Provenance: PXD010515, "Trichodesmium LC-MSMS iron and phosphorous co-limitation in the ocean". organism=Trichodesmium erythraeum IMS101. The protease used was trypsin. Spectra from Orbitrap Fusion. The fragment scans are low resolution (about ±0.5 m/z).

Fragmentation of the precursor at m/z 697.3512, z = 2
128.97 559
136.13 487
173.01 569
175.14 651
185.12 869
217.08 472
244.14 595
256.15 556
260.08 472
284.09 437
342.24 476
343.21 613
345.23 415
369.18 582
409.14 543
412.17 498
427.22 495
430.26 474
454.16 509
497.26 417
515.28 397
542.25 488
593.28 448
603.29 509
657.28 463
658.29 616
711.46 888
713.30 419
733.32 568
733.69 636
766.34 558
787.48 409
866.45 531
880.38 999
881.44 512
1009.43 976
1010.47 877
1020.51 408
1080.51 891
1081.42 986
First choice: ISIAENYEELGR
Match confidence: high
Close rivals: none
Chemical formula: C60H96N16O22
Calculated mass: 1392.6885 Da
Error: -0.5 ppm
Bond coverage: 7 of 11
Source protein: TPR repeat (Tery_1403, Q115X2)
Protein's organism: Trichodesmium erythraeum
Observed mass: 1392.688 Da
Stretches of unproven order: I1-I3, L10-G11
What each peak is: 136.13 imm(Y), 173.01 a2, 175.14 y1, 345.23 y3, 603.29 y5, 766.34 y6, 880.38 y7, 881.44 y7 13C, 1009.43 y8, 1080.51 y9